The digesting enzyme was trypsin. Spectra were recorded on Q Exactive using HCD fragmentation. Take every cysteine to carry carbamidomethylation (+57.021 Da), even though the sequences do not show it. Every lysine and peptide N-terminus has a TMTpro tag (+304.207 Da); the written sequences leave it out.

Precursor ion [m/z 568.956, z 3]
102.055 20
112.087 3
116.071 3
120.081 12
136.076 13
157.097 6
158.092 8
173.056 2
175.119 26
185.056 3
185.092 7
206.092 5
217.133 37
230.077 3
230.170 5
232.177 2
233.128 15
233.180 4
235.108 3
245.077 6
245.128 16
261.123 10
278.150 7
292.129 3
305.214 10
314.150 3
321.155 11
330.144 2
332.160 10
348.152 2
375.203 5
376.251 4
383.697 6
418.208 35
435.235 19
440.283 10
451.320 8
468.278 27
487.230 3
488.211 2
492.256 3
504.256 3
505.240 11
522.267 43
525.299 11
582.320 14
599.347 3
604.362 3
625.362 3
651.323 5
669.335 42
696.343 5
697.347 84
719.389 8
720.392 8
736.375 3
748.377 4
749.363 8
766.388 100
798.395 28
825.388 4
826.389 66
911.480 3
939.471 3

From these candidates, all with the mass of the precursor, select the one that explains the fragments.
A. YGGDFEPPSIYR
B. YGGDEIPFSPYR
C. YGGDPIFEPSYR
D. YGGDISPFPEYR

B = YGGDEIPFSPYR.

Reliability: high
Peaks accounted for:
- imm. E, 102.06
- imm. R-NH3, 112.09
- imm. F, 120.08
- imm. Y, 136.08
- int. SP-CO, 157.10
- y1-NH3, 158.09
- int. GD, 173.06
- y1, 175.12
- int. SP, 185.09
- int. PF-CO, 217.13
- int. GGD, 230.08
- int. PY-CO, 233.13
- int. FS, 235.11
- int. DE, 245.08
- int. PF, 245.13
- int. PY, 261.12
- cleaved tag, 305.21
- int. PFS-H2O, 314.15
- y2-NH3, 321.16
- int. SPY-H2O, 330.14
- int. PFS, 332.16
- int. SPY, 348.15
- y6²⁺, 383.70
- y3-NH3, 418.21
- y3, 435.24
- a1, 440.28
- b1, 468.28
- y4-H2O, 504.26
- y4-NH3, 505.24
- y4, 522.27
- b2, 525.30
- b3, 582.32
- y5-H2O, 651.32
- y5, 669.34
- b4, 697.35
- y6-H2O, 748.38
- y6-NH3, 749.36
- y6, 766.39
- a5, 798.40
- b5, 826.39
- a6, 911.48
- b6, 939.47